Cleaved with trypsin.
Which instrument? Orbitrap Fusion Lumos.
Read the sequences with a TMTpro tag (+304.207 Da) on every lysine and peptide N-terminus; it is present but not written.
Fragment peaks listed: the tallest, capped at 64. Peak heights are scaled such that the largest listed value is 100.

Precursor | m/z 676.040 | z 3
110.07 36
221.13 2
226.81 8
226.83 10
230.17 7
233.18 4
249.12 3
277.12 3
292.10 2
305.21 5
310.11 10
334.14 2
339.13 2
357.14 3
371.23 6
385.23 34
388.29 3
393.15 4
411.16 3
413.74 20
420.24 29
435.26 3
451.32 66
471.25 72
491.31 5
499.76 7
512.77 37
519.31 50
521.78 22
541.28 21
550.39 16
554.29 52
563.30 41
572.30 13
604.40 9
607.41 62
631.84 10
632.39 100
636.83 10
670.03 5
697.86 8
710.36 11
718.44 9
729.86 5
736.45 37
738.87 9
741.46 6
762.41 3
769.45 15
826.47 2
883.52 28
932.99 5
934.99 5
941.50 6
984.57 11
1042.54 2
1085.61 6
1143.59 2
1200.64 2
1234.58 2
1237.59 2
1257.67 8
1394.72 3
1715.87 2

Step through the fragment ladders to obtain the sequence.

Neutral precursor mass: 2025.098 Da, from m/z 676.040 at charge 3+.

y ladder from the C-terminus, baseline water + proton = 19.018:
y1 451.32: +432.30 = K(+304.21)
y2 550.39: +99.07 = V
y3 607.41: +57.02 = G
y4 736.45: +129.04 = E
y5 883.52: +147.07 = F
y6 984.57: +101.05 = T
y7 1085.61: +101.04 = T
y8 1200.64: +115.03 = D
y9 1257.67: +57.03 = G
y10 1394.72: +137.05 = H
Between the last y ion and the whole peptide (MH+): 631.39 = a gap, not read here

b series (read from the N-terminus; start 1.007, a proton):
b1 420.24: +419.23 = D with the terminal +304.21
b2 519.31: +99.07 = V
b3 632.39: +113.08 = L/I
b4 769.45: +137.06 = H
b5 826.47: +57.02 = G
b6 941.50: +115.03 = D
b7 1042.54: +101.04 = T
b8 1143.59: +101.05 = T

With a calculated mass of 2025.103 Da, DVIHGDTTFEGVK is the matched peptide. The ladders do not distinguish L from I.

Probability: 99%
Marked peaks: {"632.39": "b3", "471.25": "b6(2+)", "451.32": "y1", "607.41": "y3", "519.31": "b2", "563.30": "b8-H2O(2+)", "736.45": "y4", "512.77": "b7-H2O(2+)", "110.07": "immonium H", "385.23": "b4(2+)", "420.24": "b1", "883.52": "y5", "521.78": "b7(2+)", "413.74": "b5(2+)", "550.39": "y2", "769.45": "b4", "572.30": "b8(2+)", "710.36": "b10(2+)", "984.57": "y6", "636.83": "b9-H2O(2+)", "310.11": "int HGD", "604.40": "a3", "718.44": "y4-H2O", "738.87": "b11(2+)", "1257.67": "y9", "697.86": "y10(2+)", "741.46": "a4", "941.50": "b6", "1085.61": "y7", "305.21": "whole tag", "491.31": "a2", "670.03": "p-H2O(3+)", "729.86": "b11-H2O(2+)", "411.16": "int HGDT", "277.12": "int FE", "249.12": "int TF", "1394.72": "y10", "221.13": "int TF-CO", "826.47": "b5", "334.14": "int FEG", "1200.64": "y8", "1042.54": "b7", "1143.59": "b8"}